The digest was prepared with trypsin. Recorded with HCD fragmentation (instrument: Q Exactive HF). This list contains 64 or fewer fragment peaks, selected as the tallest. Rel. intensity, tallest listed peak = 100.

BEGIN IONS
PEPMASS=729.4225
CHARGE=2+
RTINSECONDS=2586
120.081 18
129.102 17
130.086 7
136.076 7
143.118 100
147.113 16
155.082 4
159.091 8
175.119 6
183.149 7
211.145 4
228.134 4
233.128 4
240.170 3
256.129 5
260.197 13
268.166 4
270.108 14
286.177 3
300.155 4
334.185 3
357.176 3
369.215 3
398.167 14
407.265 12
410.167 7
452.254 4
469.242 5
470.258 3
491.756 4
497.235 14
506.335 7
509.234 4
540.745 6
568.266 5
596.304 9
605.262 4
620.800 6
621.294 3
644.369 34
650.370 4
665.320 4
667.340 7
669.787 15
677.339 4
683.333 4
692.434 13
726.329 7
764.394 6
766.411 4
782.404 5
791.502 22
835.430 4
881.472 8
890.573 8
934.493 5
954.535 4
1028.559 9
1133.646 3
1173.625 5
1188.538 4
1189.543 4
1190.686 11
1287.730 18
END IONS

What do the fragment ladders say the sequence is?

With m/z 729.4225 and charge 2+, the precursor has a neutral mass of 1456.830 Da.

y ladder from the C-terminus, baseline water + proton = 19.018:
y1 147.113: +128.095 = K
y2 260.197: +113.084 = L/I
y3 407.265: +147.068 = F
y4 506.335: +99.070 = V
y ion 692.434: +186.099 = tentatively W, or S + V, order unknown
y ion 791.502: +99.068 = V
y ion 890.573: +99.071 = V
y ion 1133.646: +243.073 = tentatively D + Q, or E + N, order unknown
y ion 1190.686: +57.040 = G
y ion 1287.730: +97.044 = P
Between the last y ion and the whole peptide (MH+): 170.11 = L/I with the terminal +57.02

b series, reading in from the N-terminus, initial value a proton (1.007):
b ion 268.166: +267.159 = a gap (residues unknown)
b ion 568.266: +300.100 = a gap (residues unknown)
b ion 667.340: +99.074 = V
b ion 766.411: +99.071 = V

Reading, N- to C-terminus: (cam)-LPG[243.073 Da]VV[186.099 Da]VFLK (unresolved stretches are given as masses). Mass does not tell L from I, so L stands for either.

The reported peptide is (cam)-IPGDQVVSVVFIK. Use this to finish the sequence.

243.073: DQ, 243.086 by calculation
186.099: SV, 186.100 by calculation
Peptide mass: 1456.829 Da (calculated).

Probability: 85%
Labelled peaks: a1 (143.118), y12++ (644.369), y7 (791.502), y12 (1287.730), imm F (120.081), y1-H2O (129.102), y1 (147.113), internal PGDQV (497.235), internal PGD (270.108), internal PGDQ (398.167), y6 (692.434), y2 (260.197), y3 (407.265), y11 (1190.686), internal PGDQVV (596.304), y8 (890.573), y1-NH3 (130.086), b6 (667.340), y4 (506.335), b5 (568.266), b9-H2O (934.493), b2 (268.166), internal PG (155.082), internal QV (228.134), b8-H2O (835.430), b7 (766.411), a2 (240.170), y10 (1133.646), internal VVS (286.177)